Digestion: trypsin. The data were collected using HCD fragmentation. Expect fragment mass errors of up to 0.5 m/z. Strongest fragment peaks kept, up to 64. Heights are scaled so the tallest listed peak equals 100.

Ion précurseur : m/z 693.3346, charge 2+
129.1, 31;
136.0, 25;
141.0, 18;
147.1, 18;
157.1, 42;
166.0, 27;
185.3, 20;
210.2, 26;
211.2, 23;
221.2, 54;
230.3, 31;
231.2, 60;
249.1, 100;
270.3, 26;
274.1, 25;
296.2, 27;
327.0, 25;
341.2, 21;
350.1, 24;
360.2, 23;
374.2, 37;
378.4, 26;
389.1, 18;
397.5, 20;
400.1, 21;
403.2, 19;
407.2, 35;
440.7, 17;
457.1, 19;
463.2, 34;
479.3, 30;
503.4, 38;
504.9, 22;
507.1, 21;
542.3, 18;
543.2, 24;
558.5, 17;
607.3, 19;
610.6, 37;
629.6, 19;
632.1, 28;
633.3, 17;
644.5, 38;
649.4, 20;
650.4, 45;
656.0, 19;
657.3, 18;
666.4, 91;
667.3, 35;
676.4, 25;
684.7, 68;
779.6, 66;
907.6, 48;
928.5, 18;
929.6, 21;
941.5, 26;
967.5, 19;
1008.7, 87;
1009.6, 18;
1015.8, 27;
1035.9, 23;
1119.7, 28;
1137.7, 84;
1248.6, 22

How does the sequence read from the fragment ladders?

With a charge of 2+, the precursor at m/z 693.3346 amounts to 1384.655 Da as a neutral molecule.

The y series goes from the C-terminus, and its starting value is water plus a proton (19.018):
y1 147.1: +128.1 = K/Q
y3 374.2: +227.1 = a gap that could be A + R, or K/Q + V, or L/I + N
y4 503.4: +129.2 = E
y5 666.4: +163.0 = Y
y6 779.6: +113.2 = L/I
y7 907.6: +128.0 = K/Q
y8 1008.7: +101.1 = T
y9 1137.7: +129.0 = E
Beyond the last y ion, up to the whole peptide (MH+): 248.0 = a gap that could be F + T, or M(+15.99) + T

b ladder from the N-terminus, baseline proton = 1.007:
b2 249.1: +248.1 = a gap that could be F + T, or M(+15.99) + T
b3 378.4: +129.3 = E
b4 479.3: +100.9 = T
b5 607.3: +128.0 = K/Q

Result: (248.1 Da)ET(K/Q)LYE(227.1 Da)(K/Q), incomplete where a mass is shown. Read L as L or I.

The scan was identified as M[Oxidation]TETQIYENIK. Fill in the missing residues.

Gap 248.1 -> M[Oxidation]T (248.083)
Gap 227.1 -> NI (227.127)
Its calculated mass is 1384.654 Da, and the precursor gives 1384.655.

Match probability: 99%
Explained peaks: y1-H2O at 129.1, imm. Y at 136.0, y1 at 147.1, a2 at 221.2, b2-H2O at 231.2, b2 at 249.1, a3 at 350.1, b3-H2O at 360.2, y3 at 374.2, b3 at 378.4, b4 at 479.3, y4 at 503.4, y8²⁺ at 504.9, b5 at 607.3, y5-NH3 at 649.4, y5 at 666.4, y5 isotope at 667.3, precursor-H2O²⁺ at 684.7, y6 at 779.6, y7 at 907.6, y8 at 1008.7, y8 isotope at 1009.6, y9-H2O at 1119.7, y9 at 1137.7